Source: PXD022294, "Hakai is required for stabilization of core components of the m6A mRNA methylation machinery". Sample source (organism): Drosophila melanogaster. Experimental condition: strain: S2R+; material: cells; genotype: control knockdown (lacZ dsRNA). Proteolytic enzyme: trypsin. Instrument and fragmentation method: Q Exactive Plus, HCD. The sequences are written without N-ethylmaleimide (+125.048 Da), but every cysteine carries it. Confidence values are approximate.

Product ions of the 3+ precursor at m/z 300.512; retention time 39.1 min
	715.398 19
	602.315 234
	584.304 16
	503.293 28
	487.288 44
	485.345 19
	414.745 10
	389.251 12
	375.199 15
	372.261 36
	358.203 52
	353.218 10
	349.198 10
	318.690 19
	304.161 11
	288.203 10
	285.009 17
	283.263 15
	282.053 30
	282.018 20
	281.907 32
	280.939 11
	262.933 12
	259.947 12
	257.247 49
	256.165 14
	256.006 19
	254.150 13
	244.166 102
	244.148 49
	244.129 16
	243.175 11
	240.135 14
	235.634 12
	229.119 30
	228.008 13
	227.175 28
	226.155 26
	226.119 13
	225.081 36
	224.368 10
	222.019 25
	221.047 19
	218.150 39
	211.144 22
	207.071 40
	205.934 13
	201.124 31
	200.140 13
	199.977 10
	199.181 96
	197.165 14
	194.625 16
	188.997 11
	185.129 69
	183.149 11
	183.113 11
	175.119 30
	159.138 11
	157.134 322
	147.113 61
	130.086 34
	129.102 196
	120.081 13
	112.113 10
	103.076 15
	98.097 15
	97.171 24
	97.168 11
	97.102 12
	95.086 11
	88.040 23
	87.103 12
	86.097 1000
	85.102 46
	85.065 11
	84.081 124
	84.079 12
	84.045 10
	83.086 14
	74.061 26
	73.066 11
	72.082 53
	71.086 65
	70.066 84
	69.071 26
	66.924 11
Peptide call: ALIDDKPK
Confidence in the match: 99%
Calculated mass: 898.5124 Da
Matched intensity: 71%
Bond coverage: 7 of 7
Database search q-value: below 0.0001
Source protein: E1 ubiquitin-activating enzyme (Uba1, Q8T0L3)
Residues: 829-836
Taxon: Drosophila melanogaster
Measured neutral mass: 898.514 Da
Residues whose order the peaks leave open: none
Matched peaks:
70.066 immonium P
74.061 y(1)++
84.081 immonium K-NH3
86.097 immonium L/I
88.040 immonium D
129.102 y(1)-H2O
130.086 y(1)-NH3
147.113 y(1)
157.134 a(2)
185.129 b(2)
199.181 internal LI-CO
201.124 internal ID-CO
226.155 y(2)-H2O
227.175 internal LI
229.119 internal ID
235.634 y(4)-NH3++
244.129 internal DK
244.148 y(4)++
244.166 y(2)
349.198 y(6)-H2O++
358.203 y(6)++
372.261 y(3)
414.745 y(7)++
487.288 y(4)
584.304 y(5)-H2O
602.315 y(5)
715.398 y(6)